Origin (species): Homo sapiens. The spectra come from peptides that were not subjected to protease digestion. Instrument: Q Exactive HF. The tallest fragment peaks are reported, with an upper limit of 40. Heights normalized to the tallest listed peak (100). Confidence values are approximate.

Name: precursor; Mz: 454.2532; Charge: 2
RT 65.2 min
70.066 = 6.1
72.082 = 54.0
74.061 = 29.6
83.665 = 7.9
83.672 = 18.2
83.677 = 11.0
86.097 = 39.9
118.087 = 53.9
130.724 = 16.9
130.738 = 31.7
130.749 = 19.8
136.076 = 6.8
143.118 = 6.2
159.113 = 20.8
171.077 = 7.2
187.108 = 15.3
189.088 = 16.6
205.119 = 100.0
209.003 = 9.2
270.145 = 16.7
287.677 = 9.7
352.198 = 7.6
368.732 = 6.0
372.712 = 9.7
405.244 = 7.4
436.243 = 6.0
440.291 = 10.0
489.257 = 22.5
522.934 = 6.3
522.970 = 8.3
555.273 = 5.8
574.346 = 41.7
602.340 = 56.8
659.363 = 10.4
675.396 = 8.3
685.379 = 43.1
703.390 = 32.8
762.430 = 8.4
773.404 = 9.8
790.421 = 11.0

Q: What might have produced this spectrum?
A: GRFAGLTSV
Estimated probability: 0.99
Also possible: none

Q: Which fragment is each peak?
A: 205.119 is y2, 602.340 is b6, 72.082 is imm. V, 118.087 is y1, 685.379 is b7-H2O, 574.346 is a6, 86.097 is imm. L/I, 703.390 is b7, 74.061 is imm. T, 489.257 is b5, 189.088 is TS internal, 187.108 is y2-H2O, 790.421 is b8, 762.430 is a8, 675.396 is a7, 352.198 is b7 2+, 171.077 is TS-H2O internal

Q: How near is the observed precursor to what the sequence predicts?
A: Since the calculated m/z is 454.2534, the error works out to -0.5 ppm.

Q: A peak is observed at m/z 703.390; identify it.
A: m/z 703.390, ion b7, the first 7 residues (GRFAGLT), charge 1+.